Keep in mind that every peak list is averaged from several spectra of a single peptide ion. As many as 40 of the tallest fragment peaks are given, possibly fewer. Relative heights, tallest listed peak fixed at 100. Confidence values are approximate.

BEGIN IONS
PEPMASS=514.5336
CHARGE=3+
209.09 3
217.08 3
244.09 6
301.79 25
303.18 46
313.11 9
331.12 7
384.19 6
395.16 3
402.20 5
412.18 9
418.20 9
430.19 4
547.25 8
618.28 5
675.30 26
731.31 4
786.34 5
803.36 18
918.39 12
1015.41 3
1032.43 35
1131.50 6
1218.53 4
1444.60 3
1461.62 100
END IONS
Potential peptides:
* GGES(ph)VNDQGAEDQR (prob. 99%)
Chemical formula: C55H89N20O30P; Matched intensity: 54%; Cleavages seen: 10 of 13; Organism: Escherichia coli; Order not fixed by the main ion series: G1-E3, Q13-R14
Peaks accounted for: 244.09: b3, 303.18: y2, 313.11: b4-H3PO4, 412.18: b5-H3PO4, 418.20: y3, 547.25: y4, 618.28: y5, 675.30: y6, 786.34: y7-NH3, 803.36: y7, 918.39: y8, 1015.41: y9-NH3, 1032.43: y9, 1131.50: y10

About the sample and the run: Source organism: Escherichia coli. Fragmentation was carried out by HCD.